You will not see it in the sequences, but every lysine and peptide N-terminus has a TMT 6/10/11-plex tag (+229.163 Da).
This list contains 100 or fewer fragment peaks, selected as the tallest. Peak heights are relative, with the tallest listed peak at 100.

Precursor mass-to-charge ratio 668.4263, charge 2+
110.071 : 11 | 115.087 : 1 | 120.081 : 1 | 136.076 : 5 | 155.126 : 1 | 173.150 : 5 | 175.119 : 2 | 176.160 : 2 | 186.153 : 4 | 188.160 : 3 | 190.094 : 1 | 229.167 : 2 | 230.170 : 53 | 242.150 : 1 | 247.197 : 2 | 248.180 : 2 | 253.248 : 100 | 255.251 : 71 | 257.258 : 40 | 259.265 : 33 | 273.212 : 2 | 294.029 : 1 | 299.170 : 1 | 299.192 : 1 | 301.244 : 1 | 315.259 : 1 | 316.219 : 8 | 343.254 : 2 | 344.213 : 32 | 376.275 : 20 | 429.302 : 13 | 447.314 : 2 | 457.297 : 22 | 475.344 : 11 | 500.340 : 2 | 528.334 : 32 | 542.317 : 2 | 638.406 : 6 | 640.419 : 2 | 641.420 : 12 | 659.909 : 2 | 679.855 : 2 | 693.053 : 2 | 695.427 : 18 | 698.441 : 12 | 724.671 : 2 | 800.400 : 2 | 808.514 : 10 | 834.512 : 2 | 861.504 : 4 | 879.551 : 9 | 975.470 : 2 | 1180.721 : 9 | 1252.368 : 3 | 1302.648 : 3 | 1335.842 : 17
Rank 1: NIAIGYVK (0.99)
Elemental formula: C57[13C]8H108N12[15N]2O15 | Mass error: +3.9 ppm | Bond coverage: 7 of 7 | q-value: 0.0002 | Measured neutral mass: 1334.838 Da | Order not fixed by the main ion series: none
Matched peaks: imm. Y (136.08), intact tag (230.17), int(AIG) (242.15), a1 (316.22), b1 (344.21), y1 (376.28), a2 (429.30), b2 (457.30), y2 (475.34), a3 (500.34), b3 (528.33), y3 (638.41), b4 (641.42), parent-NH3++ (659.91), y4 (695.43), b5 (698.44), y5 (808.51), b6 (861.50), y6 (879.55), parent (1335.84)

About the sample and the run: Species of origin: Lathyrus oleraceus subsp. oleraceus. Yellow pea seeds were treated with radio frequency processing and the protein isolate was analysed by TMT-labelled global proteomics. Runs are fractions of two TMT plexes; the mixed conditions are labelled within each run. Proteolytic enzyme: trypsin. MS instrument: Q Exactive.